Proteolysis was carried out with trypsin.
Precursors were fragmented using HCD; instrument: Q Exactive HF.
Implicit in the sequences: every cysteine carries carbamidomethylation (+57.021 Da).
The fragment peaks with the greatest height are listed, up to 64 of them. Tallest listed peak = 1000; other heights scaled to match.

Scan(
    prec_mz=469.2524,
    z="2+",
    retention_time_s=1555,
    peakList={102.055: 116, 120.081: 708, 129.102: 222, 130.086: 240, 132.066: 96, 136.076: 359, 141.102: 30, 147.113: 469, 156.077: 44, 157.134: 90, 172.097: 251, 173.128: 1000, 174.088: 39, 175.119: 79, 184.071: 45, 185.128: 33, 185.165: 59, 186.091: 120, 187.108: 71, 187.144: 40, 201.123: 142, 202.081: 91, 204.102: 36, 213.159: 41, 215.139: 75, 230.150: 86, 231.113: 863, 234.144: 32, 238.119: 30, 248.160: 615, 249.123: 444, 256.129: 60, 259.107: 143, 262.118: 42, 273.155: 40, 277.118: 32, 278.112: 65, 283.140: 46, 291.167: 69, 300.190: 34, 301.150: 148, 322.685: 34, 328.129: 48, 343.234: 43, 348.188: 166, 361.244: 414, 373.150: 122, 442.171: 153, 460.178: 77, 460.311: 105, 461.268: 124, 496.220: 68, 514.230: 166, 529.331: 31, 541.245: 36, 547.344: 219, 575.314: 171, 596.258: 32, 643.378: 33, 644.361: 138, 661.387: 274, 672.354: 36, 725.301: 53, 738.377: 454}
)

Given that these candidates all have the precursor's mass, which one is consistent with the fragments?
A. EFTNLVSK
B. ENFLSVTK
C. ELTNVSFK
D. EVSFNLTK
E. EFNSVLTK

Option E: EFNSVLTK.

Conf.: 99%
Fragment assignments:
m/z 120.081: Imm-F
m/z 248.160: y2
m/z 147.113: y1
m/z 249.123: a2
m/z 361.244: y3
m/z 661.387: y6
m/z 130.086: y1-NH3
m/z 129.102: y1-H2O
m/z 547.344: y5
m/z 301.150: int. NSV
m/z 259.107: b2-H2O
m/z 644.361: y6-NH3
m/z 373.150: b3-H2O
m/z 102.055: a1
m/z 460.311: y4
m/z 202.081: int. NS
m/z 230.150: y2-H2O
m/z 460.178: b4-H2O
m/z 215.139: int. LT
m/z 187.108: int. SV
m/z 185.165: int. VL-CO
m/z 283.140: int. NSV-H2O
m/z 184.071: int. NS-H2O
m/z 343.234: y3-H2O
m/z 262.118: int. FN
m/z 213.159: int. VL
m/z 187.144: int. LT-CO
m/z 174.088: int. NS-CO
m/z 322.685: y6-NH3²⁺
m/z 300.190: int. SVL
m/z 643.378: y6-H2O
m/z 277.118: b2
m/z 529.331: y5-H2O
Further peaks fit a co-eluting peptide: SLYNLGGSK (2+), giving b2 201.123, y2 234.144, y3 291.167, y4 348.188, y5 461.268, y6 575.314, y7 738.377